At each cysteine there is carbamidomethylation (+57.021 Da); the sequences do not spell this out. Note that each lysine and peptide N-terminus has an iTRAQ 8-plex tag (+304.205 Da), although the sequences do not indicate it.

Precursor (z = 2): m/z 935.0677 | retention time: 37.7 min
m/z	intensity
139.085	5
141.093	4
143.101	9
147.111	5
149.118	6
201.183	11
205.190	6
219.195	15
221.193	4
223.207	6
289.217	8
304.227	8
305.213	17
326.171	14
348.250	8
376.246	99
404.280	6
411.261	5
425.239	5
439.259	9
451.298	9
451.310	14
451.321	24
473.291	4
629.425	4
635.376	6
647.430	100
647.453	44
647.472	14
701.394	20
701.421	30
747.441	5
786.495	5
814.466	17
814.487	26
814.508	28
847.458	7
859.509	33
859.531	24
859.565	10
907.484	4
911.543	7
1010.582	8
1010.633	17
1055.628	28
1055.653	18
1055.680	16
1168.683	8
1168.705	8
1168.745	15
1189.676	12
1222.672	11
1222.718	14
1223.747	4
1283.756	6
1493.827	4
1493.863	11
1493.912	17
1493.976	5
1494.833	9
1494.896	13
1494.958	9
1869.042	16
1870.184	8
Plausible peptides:
* APLDIPVPDPVK, 0.99
Modified residues: only the fixed ones
Calculated mass: 1868.1233 Da
Precursor error: -1.3 ppm
Intensity explained: 50%
Cleavages seen: 8 of 11
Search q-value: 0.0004
Protein: Proteasome activator complex subunit 1 (PSME1, A0ABI7ZZE2)
Protein positions: 59-70
Taxon: Felis catus
Precursor neutral mass: 1868.121 Da
Matched peaks:
| m/z | ion |
|---|---|
| 647.430 | y3 |
| 376.246 | b1 |
| 859.509 | y5 |
| 701.421 | b4 |
| 814.508 | b5 |
| 1055.628 | y7 |
| 451.321 | y1 |
| 1493.912 | y11 |
| 1010.633 | b7 |
| 305.213 | whole tag |
| 1222.718 | b9 |
| 326.171 | int. PLD |
| 348.250 | a1 |
| 1168.705 | y8 |
| 911.543 | b6 |
| 635.376 | int. PLDIPV |
| 1283.756 | y9 |
| 425.239 | int. DIPV |
| 747.441 | y11^2 |
| 629.425 | y3-H2O |

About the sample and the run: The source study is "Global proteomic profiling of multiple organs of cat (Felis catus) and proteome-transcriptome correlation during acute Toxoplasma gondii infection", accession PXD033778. Biological source: Felis catus. Experimental condition: time: 7 days post-infection. Proteolytic enzyme: trypsin. MS/MS acquired on TripleTOF 5600.